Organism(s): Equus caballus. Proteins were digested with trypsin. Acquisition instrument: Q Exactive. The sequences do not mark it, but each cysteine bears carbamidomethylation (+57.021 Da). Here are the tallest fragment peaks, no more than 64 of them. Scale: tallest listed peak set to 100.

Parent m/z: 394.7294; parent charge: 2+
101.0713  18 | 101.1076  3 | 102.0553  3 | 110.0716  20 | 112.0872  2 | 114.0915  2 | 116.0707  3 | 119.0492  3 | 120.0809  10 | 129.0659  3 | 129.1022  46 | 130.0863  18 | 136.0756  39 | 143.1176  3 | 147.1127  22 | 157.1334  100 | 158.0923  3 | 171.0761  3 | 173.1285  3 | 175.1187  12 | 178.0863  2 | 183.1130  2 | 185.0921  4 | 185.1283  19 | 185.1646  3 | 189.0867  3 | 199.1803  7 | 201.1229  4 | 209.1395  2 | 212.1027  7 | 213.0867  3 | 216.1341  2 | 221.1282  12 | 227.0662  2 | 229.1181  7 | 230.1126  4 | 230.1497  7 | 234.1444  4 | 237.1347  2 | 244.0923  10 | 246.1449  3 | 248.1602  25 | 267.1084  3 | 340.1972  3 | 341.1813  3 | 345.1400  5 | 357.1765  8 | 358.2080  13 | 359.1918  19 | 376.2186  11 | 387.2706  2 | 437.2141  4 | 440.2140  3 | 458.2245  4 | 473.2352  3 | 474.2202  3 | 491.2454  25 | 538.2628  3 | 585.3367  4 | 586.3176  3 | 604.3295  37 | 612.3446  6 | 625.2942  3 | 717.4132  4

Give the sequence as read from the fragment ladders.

The neutral mass is 787.444 Da for the 2+ precursor at m/z 394.7294.

Stepping through the y ions from the C-terminus, beginning from water plus a proton (19.018):
y1 147.1127: +128.0949 = K
y2 248.1602: +101.0475 = T
y3 376.2186: +128.0584 = Q
y4 491.2454: +115.0268 = D
y5 604.3295: +113.0841 = L/I
y6 717.4132: +113.0837 = L/I
Final y -> MH+: 71.04 = A

The spectrum matches ALLDQTK, whose calculated mass is 787.444 Da. The mass differences alone cannot distinguish L from I.

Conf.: secure
Annotation: 101.0713 [immonium Q]; 101.1076 [immonium K]; 129.1022 [y1-H2O]; 130.0863 [y1-NH3]; 147.1127 [y1]; 157.1334 [a2]; 185.1283 [b2]; 201.1229 [internal LD-CO]; 212.1027 [internal QT-H2O]; 229.1181 [internal LD]; 230.1126 [internal QT]; 230.1497 [y2-H2O]; 244.0923 [internal DQ]; 248.1602 [y2]; 345.1400 [internal DQT]; 357.1765 [internal LDQ]; 358.2080 [y3-H2O]; 359.1918 [y3-NH3]; 376.2186 [y3]; 458.2245 [internal LDQT]; 473.2352 [y4-H2O]; 474.2202 [y4-NH3]; 491.2454 [y4]; 586.3176 [y5-H2O]; 604.3295 [y5]; 717.4132 [y6]